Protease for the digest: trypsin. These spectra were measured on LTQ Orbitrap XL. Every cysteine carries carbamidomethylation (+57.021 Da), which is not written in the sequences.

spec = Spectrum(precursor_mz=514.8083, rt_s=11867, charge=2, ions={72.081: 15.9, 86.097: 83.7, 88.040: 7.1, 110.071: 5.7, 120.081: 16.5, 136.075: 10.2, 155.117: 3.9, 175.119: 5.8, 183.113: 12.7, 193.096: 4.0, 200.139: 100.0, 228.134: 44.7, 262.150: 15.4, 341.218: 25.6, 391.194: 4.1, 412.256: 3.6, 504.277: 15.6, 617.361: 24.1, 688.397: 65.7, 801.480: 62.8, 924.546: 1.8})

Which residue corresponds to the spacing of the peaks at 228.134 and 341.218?
Between the peaks lies a gap of 113.084, matching leucine or isoleucine (L/I), for which the residue mass is 113.084.

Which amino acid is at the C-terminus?
R (arginine).

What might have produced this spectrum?
1. NLLAILESR (99%)

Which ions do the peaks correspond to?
{"imm(L/I)": 86.10, "y1": 175.12, "a2": 200.14, "b2": 228.13, "y2": 262.15, "b3": 341.22, "y3": 391.19, "b4": 412.26, "y4": 504.28, "y5": 617.36, "y6": 688.40, "y7": 801.48}

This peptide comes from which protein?
Uncharacterized protein (PP_4978, Q88D50), residues 147 to 155.

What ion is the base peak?
The peak at m/z 200.139 is assigned to a2, which represents the first 2 residues (NL), charge 1+, minus CO.

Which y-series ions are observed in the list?
y1, y2, y3, y4, y5, y6 and y7.